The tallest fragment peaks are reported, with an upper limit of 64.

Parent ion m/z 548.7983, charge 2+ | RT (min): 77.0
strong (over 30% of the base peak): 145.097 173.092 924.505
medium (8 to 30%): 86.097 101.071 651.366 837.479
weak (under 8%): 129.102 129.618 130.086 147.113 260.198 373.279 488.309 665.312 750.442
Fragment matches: 86.097 [immonium L/I]; 129.102 [y1-H2O]; 130.086 [y1-NH3]; 145.097 [a2]; 147.113 [y1]; 173.092 [b2]; 260.198 [y2]; 373.279 [y3]; 488.309 [y4]; 651.366 [y5]; 750.442 [y6]; 837.479 [y7]; 924.505 [y8]
Peptide candidates:
* TASSVYDLLK - confident, 99%
Elemental formula: C49H81N11O17
Precursor mass error: +0.8 ppm
Explained intensity: 93%
Bond coverage: 8 of 9
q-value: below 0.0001
Observed mass: 1095.582 Da

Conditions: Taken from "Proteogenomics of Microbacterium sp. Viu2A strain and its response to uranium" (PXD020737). Sampled organism(s): Microbacterium sp. Conditions of this sample: strain: Viu2A. Digested with trypsin. Which instrument? Q Exactive HF.